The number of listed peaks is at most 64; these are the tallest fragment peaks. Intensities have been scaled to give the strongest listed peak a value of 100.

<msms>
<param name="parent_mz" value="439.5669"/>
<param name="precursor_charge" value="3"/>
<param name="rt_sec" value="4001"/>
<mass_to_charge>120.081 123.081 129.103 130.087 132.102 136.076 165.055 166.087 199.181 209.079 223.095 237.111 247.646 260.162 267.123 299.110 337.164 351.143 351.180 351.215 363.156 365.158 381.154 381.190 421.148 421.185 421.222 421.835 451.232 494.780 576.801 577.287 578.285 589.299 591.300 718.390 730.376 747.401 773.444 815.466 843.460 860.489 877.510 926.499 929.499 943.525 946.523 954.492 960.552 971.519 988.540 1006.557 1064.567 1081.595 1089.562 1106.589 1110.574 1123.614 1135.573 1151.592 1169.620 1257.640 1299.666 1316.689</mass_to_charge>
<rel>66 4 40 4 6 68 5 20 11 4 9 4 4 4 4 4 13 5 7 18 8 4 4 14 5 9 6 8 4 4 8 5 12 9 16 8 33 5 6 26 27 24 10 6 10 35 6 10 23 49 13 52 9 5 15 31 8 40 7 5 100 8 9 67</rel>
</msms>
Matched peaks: y1+ (166.087); y6++ (421.222); b4+ (591.300); b5+ (747.401); b6+ (860.489); b7+ (988.540); b7++ (494.780); b8+ (1151.592); b5-NH3+ (730.376); b6-NH3+ (843.460); b7-NH3+ (971.519); a7+ (960.552); a8+ (1123.614); precursor+ (1316.689); immonium F (120.081); immonium Y (136.076)
Proposed peptide: RYRDRLQYF [confident]
Mods: none
Calculated mass: 1315.6786 Da
Precursor error: +0.2 ppm
Bonds covered: 6 of 8
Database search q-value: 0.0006
From protein: Ras GTPase-activating-like protein IQGAP1 (IQGAP1, P46940)
Taxon: Homo sapiens

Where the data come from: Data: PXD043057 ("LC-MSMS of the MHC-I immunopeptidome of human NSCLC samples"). The sample analysed here came from Homo sapiens. Conditions of this sample: material: lung tumor tissue; clinical group: non-small cell lung carcinoma; extract: MHC class I immunoprecipitation (W6/32), eluted peptides. The peptides were measured without protease digestion. The peptides were measured on orbitrap.